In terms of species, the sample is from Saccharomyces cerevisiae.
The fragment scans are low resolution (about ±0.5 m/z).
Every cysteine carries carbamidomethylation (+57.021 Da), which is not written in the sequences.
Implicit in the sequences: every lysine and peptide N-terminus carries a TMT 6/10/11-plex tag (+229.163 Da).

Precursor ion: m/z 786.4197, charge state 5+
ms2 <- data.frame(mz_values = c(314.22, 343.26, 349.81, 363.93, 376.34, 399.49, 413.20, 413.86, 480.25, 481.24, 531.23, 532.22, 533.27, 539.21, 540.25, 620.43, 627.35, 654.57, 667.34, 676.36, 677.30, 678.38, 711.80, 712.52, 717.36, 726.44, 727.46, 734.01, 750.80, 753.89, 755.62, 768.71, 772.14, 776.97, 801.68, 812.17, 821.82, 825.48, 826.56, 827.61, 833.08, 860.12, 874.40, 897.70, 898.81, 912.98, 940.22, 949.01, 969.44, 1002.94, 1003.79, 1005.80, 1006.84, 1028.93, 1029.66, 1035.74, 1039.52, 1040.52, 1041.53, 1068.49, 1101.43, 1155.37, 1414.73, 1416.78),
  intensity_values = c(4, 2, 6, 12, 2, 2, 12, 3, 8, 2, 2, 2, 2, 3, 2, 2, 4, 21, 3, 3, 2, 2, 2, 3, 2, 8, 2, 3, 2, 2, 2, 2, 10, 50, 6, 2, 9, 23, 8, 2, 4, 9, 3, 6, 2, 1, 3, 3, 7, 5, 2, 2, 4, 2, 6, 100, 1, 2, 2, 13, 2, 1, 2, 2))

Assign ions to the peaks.
539.21 -> y2 +YK; 667.34 -> y3 +Q; 654.57 -> y7(2+); 711.80 -> y8(2+) +D; 833.08 -> y10(2+) +LE; 821.82 -> y16(3+); 860.12 -> y17(3+) +D; 1068.49 -> y23(3+); 343.26 -> b1 +I; 480.25 -> b2 +H; 627.35 -> b3 +F; 314.22 -> b3(2+); 726.44 -> b4 +V; 363.93 -> b4(2+); 825.48 -> b5 +V; 413.20 -> b5(2+); 676.36 -> b10(2+); 734.01 -> b11(2+) +D; 481.24 -> b2 13C; 727.46 -> b4 13C; 826.56 -> b5 13C

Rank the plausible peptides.
IHFVVPTSQIDWQHDACLEDPKSVQYK (secure, 99%)

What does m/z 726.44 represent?
m/z 726.44 is labelled b4, which refers to the first 4 residues (IHFV), charge 1+.

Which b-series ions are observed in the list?
b1, b2, b3, b4, b5, b10 and b11.

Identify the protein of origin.
Actin patches distal protein 1 (APD1, P38281), residues 79 to 105.

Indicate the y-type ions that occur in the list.
y2, y3, y7, y8, y10, y16, y17 and y23.